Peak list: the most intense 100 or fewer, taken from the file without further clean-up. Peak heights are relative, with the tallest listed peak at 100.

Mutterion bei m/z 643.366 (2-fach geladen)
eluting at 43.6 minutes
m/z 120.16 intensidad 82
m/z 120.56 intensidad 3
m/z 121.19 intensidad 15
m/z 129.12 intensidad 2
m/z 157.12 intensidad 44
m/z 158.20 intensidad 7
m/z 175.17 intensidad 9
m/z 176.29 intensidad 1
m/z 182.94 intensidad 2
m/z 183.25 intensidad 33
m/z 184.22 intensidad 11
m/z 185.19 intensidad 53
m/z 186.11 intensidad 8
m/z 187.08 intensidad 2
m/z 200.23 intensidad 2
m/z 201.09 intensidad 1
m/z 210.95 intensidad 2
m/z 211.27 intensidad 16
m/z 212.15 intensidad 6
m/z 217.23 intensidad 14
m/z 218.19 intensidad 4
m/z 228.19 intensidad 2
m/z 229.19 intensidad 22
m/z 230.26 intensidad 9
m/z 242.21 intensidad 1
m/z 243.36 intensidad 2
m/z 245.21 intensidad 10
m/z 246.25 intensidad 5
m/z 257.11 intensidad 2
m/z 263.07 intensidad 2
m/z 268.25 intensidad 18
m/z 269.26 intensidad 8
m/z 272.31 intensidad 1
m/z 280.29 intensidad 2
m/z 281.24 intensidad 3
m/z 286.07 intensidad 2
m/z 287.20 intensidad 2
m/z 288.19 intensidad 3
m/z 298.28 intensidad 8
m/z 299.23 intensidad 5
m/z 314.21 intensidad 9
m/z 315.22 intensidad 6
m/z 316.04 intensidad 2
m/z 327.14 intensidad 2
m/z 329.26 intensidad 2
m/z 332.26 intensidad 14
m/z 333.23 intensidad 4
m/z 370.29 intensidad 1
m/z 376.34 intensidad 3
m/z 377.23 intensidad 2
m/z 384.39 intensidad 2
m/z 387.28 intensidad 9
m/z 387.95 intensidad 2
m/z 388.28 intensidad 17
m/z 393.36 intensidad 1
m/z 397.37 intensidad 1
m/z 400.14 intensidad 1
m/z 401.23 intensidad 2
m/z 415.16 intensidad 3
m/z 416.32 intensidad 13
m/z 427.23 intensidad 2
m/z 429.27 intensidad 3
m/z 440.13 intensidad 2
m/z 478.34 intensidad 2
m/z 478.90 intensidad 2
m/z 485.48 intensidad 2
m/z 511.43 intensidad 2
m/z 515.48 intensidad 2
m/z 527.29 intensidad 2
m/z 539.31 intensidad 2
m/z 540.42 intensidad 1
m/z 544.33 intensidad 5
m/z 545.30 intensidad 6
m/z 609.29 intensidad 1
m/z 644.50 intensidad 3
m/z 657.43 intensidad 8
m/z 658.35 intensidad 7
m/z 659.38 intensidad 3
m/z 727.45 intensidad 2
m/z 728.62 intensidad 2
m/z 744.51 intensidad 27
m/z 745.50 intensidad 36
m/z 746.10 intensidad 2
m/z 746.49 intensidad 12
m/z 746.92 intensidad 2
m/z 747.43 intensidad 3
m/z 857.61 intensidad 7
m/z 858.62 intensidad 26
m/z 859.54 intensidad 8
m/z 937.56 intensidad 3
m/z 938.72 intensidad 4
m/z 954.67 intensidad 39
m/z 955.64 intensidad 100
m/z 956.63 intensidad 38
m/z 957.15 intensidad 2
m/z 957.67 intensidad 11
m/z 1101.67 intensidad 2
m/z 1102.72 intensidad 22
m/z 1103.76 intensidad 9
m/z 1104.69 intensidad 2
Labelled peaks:
ion	m/z
F immonium	120.16
b2+	185.19
a2+	157.12
y8+	954.67
y6+	744.51
b3+	332.26
y3+	416.32
y1+	175.17
b3-H2O+	314.21
y5+	657.43
y7+	857.61
y4+	544.33
y2+	288.19
b4+	429.27
y8-NH3+	937.56
y9+	1101.67
Top candidate: SPFPISLQQLR
Posterior probability: 99%
Modifications: none
Monoisotopic mass: 1284.7190 Da
Explained intensity: 34%
Bond coverage: 9 of 10
From protein: Apolipophorins (LOC408961, A0A7M7SQ18)
Position in protein: 3220-3230
Organism: Apis mellifera

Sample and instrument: The sample analysed here came from Apis mellifera. Experimental condition: material: hemocytes; extract: cell-surface tryptic shaving peptides. Proteins were subjected to digestion with trypsin. Acquisition: HCD on Orbitrap Exploris 240. Expect fragment mass errors of up to 0.5 m/z.